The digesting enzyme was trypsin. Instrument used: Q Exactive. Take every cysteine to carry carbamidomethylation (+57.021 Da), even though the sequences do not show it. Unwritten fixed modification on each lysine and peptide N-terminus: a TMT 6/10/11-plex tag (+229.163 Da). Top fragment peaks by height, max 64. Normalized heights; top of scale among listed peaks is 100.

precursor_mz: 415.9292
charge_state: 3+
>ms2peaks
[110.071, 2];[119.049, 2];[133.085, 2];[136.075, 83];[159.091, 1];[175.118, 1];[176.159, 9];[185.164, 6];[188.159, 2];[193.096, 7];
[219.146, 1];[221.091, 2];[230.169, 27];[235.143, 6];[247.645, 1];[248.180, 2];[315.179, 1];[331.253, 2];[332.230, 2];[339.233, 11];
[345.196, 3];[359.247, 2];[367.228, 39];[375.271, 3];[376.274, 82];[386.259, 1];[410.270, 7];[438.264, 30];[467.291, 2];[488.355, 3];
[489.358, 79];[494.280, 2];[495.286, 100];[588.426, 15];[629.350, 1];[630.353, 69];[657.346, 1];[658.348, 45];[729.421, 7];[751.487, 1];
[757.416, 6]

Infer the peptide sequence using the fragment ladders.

The precursor at m/z 415.9292 with charge 3+ has a neutral mass of 1244.766 Da.

The y ladder begins at 19.018 (water plus a proton) and is read from the C-terminus:
y1 376.274: +357.256 = K(+229.16)
y2 489.358: +113.084 = L/I
y3 588.426: +99.068 = V
y4 751.487: +163.061 = Y
MH+ exceeds the last y ion by 494.29, corresponding to tentatively H + Q, after taking off the terminal +229.16, order unknown

Reading the b ions from the N-terminus, with a proton (1.007) as the start:
b1 367.228: +366.221 = H with the terminal +229.16
b2 438.264: +71.036 = A
b3 495.286: +57.022 = G
b4 658.348: +163.062 = Y
b5 757.416: +99.068 = V
Beyond the last b ion, up to the whole peptide (MH+, less water): 470.35 = tentatively K(+229.16) + L/I, order unknown

The matched peptide is HAGYVIK, calculated mass 1244.765 Da. The steps do not tell L from I, so the letters chosen there are not shown by the ladders.

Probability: 99%
Ion assignments:
- imm(H), 110.071
- imm(Y), 136.075
- internal-GY-28, 193.096
- internal-GY, 221.091
- cleaved tag, 230.169
- a1, 339.233
- y1-17, 359.247
- b1, 367.228
- y1, 376.274
- a2, 410.270
- b2, 438.264
- a3, 467.291
- y2, 489.358
- b3, 495.286
- y3, 588.426
- a4, 630.353
- b4, 658.348
- a5, 729.421
- y4, 751.487
- b5, 757.416